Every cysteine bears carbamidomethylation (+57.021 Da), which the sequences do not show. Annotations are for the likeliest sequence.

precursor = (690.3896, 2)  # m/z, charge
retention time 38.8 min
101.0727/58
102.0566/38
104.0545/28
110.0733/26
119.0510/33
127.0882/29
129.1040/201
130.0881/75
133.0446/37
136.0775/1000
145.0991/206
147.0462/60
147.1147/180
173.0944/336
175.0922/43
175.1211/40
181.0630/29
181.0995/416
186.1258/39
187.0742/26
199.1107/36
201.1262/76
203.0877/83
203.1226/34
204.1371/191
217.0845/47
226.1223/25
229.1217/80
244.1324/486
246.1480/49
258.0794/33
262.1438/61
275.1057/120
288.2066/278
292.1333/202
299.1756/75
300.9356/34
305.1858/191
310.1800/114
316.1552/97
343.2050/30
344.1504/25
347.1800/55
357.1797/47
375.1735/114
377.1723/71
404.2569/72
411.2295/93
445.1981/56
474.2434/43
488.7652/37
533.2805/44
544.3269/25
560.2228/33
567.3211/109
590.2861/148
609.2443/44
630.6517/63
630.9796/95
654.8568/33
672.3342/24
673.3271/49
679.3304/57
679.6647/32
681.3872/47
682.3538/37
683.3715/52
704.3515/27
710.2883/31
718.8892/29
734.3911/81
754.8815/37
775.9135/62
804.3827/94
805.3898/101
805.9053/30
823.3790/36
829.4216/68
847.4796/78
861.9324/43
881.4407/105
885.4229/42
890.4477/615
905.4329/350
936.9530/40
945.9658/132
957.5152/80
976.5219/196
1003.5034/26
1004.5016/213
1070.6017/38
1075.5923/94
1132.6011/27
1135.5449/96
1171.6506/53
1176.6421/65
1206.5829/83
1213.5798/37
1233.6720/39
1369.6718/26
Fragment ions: y1 147.11, y2 204.14, y3 305.19, y4 404.26, b6 734.39, b7 847.48, b8 976.52, b8^2+ 488.77, b9 1075.59, b10 1176.64, b11 1233.67, y1-18 129.10, y1-17 130.09, y2-18 186.13, prec-18^2+ 681.39, immonium E 102.06, immonium Y 136.08
Peptide candidates:
1. VRSEYVIEVTGK	almost certain
PTMs: none
Share of listed intensity explained: 27%
Cleavages seen: 6 of 11
Taxon: Carnobacterium maltaromaticum
Residues whose order the peaks leave open: V1-V6
Likely interfering peptide: YQGGDNAGHTIKFDGVTYK [z=3] - b2 292.13, y2 310.18, y3 411.23, y5 567.32, y6 682.35, y7 829.42, y8 957.52, y9 1070.60, y10 1171.65

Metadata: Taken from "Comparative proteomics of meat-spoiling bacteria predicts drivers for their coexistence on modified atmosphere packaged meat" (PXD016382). Enzymatic digestion was performed using trypsin. Peptides were fragmented with HCD and the spectra were recorded on Q Exactive HF-X.